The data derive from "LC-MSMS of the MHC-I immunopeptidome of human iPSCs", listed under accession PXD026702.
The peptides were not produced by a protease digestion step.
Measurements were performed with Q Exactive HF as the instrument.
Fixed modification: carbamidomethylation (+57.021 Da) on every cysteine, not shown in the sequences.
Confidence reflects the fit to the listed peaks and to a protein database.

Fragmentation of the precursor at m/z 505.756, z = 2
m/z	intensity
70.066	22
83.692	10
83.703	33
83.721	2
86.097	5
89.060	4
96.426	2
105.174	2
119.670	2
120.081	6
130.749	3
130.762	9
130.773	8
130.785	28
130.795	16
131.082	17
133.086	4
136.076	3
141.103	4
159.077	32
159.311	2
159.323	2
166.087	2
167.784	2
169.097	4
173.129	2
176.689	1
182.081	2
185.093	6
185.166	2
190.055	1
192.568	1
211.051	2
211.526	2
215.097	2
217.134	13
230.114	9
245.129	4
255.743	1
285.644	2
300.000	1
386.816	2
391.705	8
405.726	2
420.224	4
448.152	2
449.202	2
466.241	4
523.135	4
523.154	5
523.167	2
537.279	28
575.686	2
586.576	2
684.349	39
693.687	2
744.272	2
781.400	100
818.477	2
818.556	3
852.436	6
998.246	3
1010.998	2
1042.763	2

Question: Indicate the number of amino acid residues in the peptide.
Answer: Residue count: 9.

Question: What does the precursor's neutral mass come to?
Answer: 1009.497 Da, i.e. (m/z − 1.00728) × 2.

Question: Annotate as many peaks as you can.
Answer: 781.400 -> y6, 684.349 -> y5, 159.077 -> b2, 537.279 -> y4, 70.066 -> imm. P, 131.082 -> a2, 217.134 -> internal PF-CO, 230.114 -> b3, 120.081 -> imm. F, 852.436 -> y7, 169.097 -> internal AP, 141.103 -> internal AP-CO, 245.129 -> internal PF, 466.241 -> y3, 136.076 -> imm. Y, 182.081 -> y1

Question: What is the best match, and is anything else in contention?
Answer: {"SAAPFAQRY": "99%"}

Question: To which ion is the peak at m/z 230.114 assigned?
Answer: The peak at m/z 230.114 belongs to b3, i.e. the first 3 residues (SAA), charge 1+.

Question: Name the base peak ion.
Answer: At m/z 781.400 the ion is y6, which denotes the last 6 residues (PFAQRY), charge 1+.

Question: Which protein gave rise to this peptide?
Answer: Centrosomal protein of 192 kDa (CEP192, Q8TEP8), residues 1257 to 1265.

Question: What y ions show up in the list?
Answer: y1, y3, y4, y5, y6 and y7.